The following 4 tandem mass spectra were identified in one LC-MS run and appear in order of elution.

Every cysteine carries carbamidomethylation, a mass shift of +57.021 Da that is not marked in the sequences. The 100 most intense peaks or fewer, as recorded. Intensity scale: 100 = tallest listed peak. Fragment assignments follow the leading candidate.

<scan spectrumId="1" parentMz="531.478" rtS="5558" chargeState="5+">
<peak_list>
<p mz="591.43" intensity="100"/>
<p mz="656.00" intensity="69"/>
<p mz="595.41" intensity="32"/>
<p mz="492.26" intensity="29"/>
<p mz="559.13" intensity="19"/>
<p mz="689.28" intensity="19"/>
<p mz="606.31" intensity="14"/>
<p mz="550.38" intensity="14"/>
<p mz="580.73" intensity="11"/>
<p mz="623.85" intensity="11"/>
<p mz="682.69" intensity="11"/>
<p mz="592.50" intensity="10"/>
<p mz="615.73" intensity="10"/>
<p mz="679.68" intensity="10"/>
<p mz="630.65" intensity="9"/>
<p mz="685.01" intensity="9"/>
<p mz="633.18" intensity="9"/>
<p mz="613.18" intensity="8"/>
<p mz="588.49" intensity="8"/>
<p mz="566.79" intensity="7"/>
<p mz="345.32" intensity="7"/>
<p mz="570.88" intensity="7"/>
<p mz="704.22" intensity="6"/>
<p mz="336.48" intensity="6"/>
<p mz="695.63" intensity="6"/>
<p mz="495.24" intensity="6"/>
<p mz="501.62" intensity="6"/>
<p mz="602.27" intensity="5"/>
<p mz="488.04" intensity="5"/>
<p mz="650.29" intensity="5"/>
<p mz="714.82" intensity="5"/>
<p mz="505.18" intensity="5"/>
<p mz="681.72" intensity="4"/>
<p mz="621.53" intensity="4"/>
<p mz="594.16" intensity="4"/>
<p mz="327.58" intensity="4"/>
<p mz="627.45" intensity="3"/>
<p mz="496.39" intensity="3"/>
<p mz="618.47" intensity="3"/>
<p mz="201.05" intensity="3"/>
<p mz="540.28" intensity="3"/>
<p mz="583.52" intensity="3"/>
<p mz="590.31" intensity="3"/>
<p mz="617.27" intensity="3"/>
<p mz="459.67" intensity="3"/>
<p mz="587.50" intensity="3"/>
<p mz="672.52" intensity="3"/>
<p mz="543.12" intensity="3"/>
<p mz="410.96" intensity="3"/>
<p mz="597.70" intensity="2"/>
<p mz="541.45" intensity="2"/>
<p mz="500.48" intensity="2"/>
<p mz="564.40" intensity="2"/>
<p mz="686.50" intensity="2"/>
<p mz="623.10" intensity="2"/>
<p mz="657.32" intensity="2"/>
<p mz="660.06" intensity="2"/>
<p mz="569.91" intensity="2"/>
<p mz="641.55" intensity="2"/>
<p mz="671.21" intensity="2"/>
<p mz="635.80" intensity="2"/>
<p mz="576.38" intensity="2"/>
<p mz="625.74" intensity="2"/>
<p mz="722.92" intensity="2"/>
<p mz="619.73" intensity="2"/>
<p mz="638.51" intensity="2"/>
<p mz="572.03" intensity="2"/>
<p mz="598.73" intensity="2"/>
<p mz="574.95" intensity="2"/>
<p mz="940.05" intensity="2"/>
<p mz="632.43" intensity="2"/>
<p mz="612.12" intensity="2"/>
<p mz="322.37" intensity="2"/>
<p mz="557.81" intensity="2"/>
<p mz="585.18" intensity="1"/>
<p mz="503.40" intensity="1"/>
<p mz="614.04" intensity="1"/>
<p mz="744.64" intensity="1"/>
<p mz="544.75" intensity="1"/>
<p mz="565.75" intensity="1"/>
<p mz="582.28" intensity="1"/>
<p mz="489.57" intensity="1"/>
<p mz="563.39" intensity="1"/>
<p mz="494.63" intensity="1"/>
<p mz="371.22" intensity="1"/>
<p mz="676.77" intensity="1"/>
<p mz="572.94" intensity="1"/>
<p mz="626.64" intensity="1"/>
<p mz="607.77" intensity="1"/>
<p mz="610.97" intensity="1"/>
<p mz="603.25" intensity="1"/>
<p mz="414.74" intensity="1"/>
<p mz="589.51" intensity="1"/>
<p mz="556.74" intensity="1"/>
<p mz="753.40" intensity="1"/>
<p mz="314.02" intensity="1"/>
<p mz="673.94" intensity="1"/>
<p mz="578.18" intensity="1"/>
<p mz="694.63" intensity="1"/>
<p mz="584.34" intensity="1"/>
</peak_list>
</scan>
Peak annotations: 559.13 -> y(9)^2, 615.73 -> y(10)^2 +L, 656.00 -> y(16)^3, 685.01 -> y(17)^3 +S, 602.27 -> b(5), 689.28 -> b(6) +S, 630.65 -> b(11)-H2O^2 or b(11)-NH3^2, 603.25 -> b(5)+i
Match: DRSENSPSYLQFLQTLKEKVRD (confidence 99%)
Elemental formula: C115H185N33O39 | Bonds covered: 4 of 21 | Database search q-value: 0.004 | Species: Schizosaccharomyces pombe

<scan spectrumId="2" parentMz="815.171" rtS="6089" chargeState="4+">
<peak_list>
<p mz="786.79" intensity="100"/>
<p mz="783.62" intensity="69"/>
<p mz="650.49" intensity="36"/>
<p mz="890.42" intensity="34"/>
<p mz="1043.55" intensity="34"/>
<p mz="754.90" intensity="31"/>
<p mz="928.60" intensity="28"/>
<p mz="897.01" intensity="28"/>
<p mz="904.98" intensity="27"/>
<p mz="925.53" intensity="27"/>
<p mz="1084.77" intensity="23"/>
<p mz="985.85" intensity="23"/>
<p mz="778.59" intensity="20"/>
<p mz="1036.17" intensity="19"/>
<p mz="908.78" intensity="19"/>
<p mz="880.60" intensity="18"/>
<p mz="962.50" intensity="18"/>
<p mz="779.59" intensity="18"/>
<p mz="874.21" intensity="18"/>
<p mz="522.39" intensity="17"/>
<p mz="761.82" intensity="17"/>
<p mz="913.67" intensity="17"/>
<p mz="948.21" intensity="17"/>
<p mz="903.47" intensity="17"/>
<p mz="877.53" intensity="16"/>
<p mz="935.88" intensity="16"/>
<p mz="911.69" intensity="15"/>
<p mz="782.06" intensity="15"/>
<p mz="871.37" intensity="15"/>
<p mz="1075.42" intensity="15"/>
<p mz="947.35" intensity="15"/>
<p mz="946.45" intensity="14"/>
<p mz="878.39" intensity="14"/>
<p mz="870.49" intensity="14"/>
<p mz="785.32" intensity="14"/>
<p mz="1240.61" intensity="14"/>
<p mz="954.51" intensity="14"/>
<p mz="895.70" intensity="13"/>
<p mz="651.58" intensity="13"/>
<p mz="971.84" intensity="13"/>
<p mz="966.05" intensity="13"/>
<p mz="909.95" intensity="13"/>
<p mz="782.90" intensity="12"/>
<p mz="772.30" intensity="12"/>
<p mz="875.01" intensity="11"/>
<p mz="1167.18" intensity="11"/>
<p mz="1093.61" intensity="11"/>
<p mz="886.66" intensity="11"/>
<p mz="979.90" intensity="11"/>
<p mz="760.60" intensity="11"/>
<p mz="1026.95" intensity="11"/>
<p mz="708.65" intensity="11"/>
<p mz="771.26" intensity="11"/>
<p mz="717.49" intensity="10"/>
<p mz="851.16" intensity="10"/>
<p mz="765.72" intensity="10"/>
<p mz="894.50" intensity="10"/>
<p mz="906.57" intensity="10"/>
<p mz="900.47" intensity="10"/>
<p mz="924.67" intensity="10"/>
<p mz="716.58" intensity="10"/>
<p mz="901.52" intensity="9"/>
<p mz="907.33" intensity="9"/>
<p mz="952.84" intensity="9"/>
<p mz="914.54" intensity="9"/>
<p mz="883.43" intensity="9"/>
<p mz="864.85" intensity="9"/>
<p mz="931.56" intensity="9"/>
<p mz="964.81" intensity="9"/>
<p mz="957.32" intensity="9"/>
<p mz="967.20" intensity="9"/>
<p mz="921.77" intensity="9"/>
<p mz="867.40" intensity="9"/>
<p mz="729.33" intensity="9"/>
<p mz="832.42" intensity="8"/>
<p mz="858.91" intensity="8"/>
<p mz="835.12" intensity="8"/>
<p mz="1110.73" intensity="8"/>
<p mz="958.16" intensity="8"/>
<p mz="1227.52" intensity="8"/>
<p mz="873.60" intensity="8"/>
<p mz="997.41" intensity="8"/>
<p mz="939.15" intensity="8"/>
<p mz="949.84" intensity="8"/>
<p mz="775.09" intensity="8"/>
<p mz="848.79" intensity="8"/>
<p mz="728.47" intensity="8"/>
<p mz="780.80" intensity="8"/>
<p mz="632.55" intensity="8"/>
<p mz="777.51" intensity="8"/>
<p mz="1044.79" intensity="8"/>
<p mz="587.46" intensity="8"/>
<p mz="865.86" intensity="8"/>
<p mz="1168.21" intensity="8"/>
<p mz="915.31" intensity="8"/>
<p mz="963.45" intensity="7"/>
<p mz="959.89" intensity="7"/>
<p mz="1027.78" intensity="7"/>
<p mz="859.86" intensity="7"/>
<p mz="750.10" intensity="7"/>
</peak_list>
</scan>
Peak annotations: 650.49 -> y(5), 778.59 -> y(6) +K, 925.53 -> y(7) +F, 587.46 -> y(9)^2 +TF, 946.45 -> b(9), 1075.42 -> b(10) +E, 1093.61 -> b(20)^2, 1167.18 -> b(21)^2 +F, 1240.61 -> b(22)^2 +F, 632.55 -> y(5)-H2O, 651.58 -> y(5)+i
Match: DGSRNVSDDELEIARIQGETFFKTVFRK (confidence 99%)
Elemental formula: C142H225N41O47 | Bonds covered: 7 of 27 | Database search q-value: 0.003 | Species: Schizosaccharomyces pombe

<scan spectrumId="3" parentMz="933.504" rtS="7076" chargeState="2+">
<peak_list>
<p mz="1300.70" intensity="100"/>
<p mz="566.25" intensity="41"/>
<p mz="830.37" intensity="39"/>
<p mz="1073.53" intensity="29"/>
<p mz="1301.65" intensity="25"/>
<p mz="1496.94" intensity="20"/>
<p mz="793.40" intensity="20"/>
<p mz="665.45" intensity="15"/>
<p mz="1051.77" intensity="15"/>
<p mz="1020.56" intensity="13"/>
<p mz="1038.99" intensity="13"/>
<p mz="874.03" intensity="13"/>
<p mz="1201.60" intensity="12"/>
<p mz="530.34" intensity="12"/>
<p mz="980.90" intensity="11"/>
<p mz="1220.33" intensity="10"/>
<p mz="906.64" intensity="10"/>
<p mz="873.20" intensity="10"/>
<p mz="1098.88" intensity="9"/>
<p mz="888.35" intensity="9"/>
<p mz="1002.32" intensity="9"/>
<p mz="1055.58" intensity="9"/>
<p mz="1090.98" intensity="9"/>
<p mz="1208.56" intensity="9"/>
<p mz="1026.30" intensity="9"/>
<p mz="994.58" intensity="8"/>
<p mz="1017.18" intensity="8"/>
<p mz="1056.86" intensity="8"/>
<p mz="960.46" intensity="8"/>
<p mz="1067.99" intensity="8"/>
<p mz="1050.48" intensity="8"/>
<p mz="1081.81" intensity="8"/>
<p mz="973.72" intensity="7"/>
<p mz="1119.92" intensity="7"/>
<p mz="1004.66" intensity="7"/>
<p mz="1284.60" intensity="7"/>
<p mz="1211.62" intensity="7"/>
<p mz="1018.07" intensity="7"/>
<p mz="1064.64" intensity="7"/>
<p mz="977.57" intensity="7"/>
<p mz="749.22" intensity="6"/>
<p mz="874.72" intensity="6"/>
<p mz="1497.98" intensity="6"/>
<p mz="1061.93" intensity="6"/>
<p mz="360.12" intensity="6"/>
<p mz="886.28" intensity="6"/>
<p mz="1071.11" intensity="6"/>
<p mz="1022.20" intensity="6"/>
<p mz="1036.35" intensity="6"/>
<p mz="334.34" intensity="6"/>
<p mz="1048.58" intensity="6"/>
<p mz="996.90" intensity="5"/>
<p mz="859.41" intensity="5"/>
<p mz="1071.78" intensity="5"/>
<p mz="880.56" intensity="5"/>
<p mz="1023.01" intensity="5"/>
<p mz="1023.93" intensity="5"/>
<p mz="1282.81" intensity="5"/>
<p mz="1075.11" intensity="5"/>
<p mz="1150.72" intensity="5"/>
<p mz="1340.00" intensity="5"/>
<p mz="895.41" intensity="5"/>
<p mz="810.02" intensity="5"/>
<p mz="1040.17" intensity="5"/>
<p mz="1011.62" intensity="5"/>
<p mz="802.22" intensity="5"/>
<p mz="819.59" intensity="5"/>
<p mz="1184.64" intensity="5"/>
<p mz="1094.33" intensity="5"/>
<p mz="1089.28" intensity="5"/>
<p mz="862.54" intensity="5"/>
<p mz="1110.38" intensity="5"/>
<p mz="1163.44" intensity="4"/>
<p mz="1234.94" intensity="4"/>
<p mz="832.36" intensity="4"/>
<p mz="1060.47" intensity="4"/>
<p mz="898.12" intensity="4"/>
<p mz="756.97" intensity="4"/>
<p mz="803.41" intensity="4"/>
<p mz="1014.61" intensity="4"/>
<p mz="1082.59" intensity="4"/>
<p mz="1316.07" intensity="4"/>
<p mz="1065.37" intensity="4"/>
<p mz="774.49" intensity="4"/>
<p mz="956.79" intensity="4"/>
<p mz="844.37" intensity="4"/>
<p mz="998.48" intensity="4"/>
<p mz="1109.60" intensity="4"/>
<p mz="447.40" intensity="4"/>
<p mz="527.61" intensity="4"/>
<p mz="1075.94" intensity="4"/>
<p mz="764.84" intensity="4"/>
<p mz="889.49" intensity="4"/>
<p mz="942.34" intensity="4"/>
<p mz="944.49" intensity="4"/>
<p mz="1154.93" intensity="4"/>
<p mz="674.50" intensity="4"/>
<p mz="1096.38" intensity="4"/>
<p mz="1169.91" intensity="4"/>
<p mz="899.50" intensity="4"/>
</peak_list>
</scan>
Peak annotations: 566.25 -> y(5), 665.45 -> y(6) +V, 793.40 -> y(7) +K, 906.64 -> y(8) +L, 977.57 -> y(9) +A, 1064.64 -> y(10) +S, 1211.62 -> y(11) +F, 960.46 -> b(9), 1073.53 -> b(10) +L, 1201.60 -> b(11) +K, 1300.70 -> b(12) +V, 1496.94 -> b(14) +PV, 830.37 -> b(15)^2 +Y, 874.03 -> b(16)^2 +S, 1055.58 -> b(10)-H2O, 1184.64 -> b(11)-NH3, 1301.65 -> b(12)+i, 1497.98 -> b(14)+i
Match: DLQGLQFSALKVPVYST (confidence 99%)
Elemental formula: C86H136N20O26 | Bonds covered: 10 of 16 | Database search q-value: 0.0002 | Species: Schizosaccharomyces pombe

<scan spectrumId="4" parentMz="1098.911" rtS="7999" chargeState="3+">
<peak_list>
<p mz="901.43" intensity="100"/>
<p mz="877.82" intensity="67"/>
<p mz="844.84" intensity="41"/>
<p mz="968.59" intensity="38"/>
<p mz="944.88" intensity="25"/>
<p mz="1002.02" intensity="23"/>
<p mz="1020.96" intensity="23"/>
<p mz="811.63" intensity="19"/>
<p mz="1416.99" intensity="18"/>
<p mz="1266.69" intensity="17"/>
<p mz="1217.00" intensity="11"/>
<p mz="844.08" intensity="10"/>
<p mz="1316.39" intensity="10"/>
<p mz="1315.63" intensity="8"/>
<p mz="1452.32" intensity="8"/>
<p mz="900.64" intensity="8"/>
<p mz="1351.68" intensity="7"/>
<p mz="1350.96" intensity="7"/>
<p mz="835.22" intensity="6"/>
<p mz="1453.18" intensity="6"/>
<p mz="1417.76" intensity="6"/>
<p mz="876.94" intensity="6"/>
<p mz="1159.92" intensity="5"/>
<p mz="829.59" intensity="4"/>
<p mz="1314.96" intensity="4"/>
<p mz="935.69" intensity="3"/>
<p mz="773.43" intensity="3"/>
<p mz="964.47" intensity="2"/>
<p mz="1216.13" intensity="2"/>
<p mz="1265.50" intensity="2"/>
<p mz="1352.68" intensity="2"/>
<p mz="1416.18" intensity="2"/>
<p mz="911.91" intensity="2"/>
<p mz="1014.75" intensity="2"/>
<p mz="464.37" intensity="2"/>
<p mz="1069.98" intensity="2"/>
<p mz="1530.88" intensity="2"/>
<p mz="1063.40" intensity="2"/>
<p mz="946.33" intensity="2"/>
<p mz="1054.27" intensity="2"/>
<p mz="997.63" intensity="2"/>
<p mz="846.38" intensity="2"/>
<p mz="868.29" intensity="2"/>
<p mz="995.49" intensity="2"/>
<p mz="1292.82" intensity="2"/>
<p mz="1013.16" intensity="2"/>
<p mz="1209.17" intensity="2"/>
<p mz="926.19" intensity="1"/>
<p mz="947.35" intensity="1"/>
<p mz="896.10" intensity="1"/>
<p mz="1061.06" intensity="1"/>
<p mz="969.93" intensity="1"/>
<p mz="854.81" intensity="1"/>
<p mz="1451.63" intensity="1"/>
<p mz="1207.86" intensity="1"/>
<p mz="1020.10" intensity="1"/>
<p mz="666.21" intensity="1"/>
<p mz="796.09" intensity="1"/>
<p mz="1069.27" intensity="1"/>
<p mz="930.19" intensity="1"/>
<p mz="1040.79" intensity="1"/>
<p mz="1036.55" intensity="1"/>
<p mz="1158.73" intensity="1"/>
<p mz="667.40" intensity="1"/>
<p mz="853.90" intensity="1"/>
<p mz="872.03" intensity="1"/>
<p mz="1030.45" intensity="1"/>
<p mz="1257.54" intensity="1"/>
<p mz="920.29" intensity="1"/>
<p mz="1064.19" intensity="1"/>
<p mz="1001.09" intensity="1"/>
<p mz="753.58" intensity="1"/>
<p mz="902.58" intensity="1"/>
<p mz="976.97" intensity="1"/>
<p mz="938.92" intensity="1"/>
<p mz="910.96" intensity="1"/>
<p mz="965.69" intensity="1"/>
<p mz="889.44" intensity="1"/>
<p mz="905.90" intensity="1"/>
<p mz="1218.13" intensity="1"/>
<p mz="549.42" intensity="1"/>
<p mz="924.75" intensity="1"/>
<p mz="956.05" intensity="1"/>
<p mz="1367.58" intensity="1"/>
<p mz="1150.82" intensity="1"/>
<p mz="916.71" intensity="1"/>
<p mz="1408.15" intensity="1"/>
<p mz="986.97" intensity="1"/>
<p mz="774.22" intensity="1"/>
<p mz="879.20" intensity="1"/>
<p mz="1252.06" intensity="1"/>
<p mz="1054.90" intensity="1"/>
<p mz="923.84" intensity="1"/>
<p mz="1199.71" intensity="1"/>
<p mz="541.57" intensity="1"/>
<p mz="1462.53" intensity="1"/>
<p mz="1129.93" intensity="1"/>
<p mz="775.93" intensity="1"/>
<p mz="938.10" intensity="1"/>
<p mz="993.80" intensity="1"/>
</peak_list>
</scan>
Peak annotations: 464.37 -> y(5), 844.84 -> y(18)^2, 964.47 -> b(8), 1315.63 -> b(26)^2, 1350.96 -> b(27)^2 +A, 1416.18 -> b(28)^2 +M, 944.88 -> b(28)^3, 968.59 -> b(29)^3 +A
Match: DRPYFSVVSVDDVAGVALGGALKNVVAMAVGFA (confidence 90%)
Elemental formula: C149H236N38O44S | Bonds covered: 6 of 32 | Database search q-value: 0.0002 | Species: Schizosaccharomyces pombe

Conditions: The sample is from Schizosaccharomyces pombe OY26. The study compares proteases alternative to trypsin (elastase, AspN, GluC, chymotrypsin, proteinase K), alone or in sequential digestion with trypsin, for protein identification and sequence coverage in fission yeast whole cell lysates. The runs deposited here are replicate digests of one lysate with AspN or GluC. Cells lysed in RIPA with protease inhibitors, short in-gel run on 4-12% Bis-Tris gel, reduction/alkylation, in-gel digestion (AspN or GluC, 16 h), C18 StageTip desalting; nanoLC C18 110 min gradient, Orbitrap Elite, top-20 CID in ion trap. Experimental condition: strain: oy26; material: whole cell lysate; extract: in-gel digest with AspN. Proteins were digested with Asp-N. Fragmentation by CID; spectra measured on LTQ Orbitrap Elite. Expect fragment mass errors of up to 0.5 m/z.